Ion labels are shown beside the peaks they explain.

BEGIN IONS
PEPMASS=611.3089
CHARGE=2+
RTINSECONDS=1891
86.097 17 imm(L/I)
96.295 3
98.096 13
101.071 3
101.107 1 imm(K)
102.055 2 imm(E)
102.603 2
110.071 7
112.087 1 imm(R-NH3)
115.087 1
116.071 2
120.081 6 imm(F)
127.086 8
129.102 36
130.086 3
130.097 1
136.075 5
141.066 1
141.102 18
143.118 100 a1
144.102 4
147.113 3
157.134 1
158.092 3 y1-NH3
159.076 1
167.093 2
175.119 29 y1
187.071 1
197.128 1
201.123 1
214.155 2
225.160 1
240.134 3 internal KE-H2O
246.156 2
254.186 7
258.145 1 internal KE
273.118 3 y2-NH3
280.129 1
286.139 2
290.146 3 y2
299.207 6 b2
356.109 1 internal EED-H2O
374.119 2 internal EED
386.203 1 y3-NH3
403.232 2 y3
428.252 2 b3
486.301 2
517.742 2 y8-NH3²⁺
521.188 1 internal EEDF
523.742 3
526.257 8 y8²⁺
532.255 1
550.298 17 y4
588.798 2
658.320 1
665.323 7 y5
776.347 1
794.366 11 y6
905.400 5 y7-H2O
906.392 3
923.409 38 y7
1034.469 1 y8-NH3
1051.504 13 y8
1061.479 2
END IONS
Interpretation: [Carbamidomethyl]-IKEEDFIDR, good
Molecular formula: C53H84N14O19; Calculated mass: 1220.6037 Da; Mass error: -0.4 ppm; Bond coverage: 8 of 8; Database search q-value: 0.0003; Species: Escherichia coli; Measured neutral mass: 1220.603 Da; Residues the ladder does not order: none

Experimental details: This sample is of Escherichia coli origin. Protease for the digest: trypsin. Acquired on Q Exactive with HCD.